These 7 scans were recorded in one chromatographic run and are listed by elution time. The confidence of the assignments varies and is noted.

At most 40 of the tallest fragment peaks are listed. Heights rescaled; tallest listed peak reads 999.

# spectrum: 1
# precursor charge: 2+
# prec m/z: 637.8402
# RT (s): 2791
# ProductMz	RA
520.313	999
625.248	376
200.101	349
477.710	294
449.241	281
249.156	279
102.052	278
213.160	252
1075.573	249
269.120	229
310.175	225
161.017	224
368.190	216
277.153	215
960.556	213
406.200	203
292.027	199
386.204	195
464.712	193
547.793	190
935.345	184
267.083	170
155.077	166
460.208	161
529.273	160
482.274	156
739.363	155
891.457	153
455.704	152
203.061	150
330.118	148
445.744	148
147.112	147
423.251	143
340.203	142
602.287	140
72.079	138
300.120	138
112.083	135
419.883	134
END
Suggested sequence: AGAS(+27.99)VNNIPLYK
Assignment confidence: 35%
Peaks accounted for:
  520.313 y4
  625.248 b7-NH3
  200.101 b3
  1075.573 y9
  310.175 y2
  960.556 y8
  147.112 y1
  72.079 immonium V

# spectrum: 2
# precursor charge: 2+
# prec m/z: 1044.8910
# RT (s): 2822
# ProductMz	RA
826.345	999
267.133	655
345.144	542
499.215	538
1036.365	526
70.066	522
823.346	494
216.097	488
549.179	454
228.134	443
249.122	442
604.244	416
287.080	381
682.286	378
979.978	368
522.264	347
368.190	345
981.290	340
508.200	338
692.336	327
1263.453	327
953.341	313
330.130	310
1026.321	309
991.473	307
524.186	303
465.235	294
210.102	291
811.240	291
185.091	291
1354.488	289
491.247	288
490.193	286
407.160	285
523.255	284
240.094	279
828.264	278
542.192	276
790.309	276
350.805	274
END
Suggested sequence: TNEYC(+57.02)C(+57.02)TNGYGSC(+57.02)GPTTF
Assignment confidence: 99%
Peaks accounted for:
  826.345 y8
  267.133 y2
  345.144 b3
  1036.365 prec-NH3²⁺
  70.066 immonium P
  216.097 b2
  249.122 y2-H2O
  682.286 y6
  522.264 y5
  508.200 b4
  1263.453 b10
  1026.321 b8-NH3
  465.235 y4
  811.240 b6-NH3
  490.193 b4-H2O
  407.160 int NEY
  828.264 b6

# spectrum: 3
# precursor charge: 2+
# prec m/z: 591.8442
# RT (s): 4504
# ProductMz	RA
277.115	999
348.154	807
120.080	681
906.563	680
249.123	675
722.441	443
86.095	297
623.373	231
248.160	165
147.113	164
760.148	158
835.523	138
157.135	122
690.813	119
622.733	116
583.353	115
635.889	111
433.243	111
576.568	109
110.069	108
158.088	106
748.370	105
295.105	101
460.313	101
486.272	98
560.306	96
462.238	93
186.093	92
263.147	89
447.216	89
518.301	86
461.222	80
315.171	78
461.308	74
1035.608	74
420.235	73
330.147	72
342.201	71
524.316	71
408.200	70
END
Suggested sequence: FEAVIYVLTK
Assignment confidence: 75%
Peaks accounted for:
  277.115 b2
  348.154 b3
  120.080 immonium F
  906.563 y8
  249.123 a2
  86.095 immonium L/I
  623.373 y5
  248.160 y2
  147.113 y1
  835.523 y7
  460.313 y4
  560.306 b5
  447.216 b4
  518.301 y9²⁺
  1035.608 y9
  330.147 b3-H2O

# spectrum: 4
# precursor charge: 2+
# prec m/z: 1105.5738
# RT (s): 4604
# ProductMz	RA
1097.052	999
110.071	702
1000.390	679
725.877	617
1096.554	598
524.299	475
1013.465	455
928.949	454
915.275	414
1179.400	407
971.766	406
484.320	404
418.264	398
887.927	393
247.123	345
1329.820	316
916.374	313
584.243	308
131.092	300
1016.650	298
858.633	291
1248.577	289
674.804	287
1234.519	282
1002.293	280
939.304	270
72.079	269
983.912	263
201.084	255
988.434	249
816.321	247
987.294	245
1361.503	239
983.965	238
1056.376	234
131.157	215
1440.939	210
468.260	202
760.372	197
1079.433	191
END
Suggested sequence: unassigned

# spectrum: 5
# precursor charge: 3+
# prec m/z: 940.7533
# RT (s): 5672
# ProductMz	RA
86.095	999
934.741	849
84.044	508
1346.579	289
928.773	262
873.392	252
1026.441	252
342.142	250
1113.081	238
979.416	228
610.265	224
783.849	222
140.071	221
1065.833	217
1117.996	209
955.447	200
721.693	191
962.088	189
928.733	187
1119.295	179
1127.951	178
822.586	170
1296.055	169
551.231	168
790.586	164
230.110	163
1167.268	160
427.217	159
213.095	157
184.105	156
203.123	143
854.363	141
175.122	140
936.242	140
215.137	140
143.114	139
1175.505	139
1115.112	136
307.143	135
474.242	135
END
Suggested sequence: unassigned

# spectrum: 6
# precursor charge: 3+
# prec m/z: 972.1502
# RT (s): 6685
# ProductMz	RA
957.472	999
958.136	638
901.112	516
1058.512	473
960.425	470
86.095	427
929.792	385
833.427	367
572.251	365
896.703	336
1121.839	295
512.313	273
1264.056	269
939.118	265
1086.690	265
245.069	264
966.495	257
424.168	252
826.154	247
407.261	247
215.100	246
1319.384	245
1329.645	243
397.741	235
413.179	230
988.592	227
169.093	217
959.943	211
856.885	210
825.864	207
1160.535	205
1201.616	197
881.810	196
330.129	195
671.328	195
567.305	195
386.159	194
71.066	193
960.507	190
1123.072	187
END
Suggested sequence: none found

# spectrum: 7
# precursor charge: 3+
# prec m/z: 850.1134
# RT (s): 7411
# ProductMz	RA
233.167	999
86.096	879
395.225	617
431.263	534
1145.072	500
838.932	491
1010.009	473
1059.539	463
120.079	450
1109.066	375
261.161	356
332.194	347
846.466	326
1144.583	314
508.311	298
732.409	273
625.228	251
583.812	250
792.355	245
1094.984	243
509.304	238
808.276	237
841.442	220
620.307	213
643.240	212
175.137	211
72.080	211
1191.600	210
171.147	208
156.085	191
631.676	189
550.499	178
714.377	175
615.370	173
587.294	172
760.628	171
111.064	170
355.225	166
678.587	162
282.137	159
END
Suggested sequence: LFAVVDDIFCLFNGHIENVAALK
Assignment confidence: 90%
Peaks accounted for:
  233.167 a2
  86.096 immonium L/I
  431.263 b4
  1145.072 b21²⁺
  1010.009 y18²⁺
  1059.539 y19²⁺
  120.079 immonium F
  1109.066 y20²⁺
  261.161 b2
  332.194 b3
  1144.583 y21²⁺
  72.080 immonium V
  615.370 y6

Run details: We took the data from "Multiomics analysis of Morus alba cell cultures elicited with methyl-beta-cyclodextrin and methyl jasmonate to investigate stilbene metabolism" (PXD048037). Derived from Morus alba. Conditions of this sample: material: suspension culture cells; extract: total protein, phenol extraction, tryptic digest; treatment: control (unelicited); time: 72 h. Digestion enzyme: trypsin. The instrument in this experiment was 6550 iFunnel Q-TOF LC/MS; ions were fragmented by CID.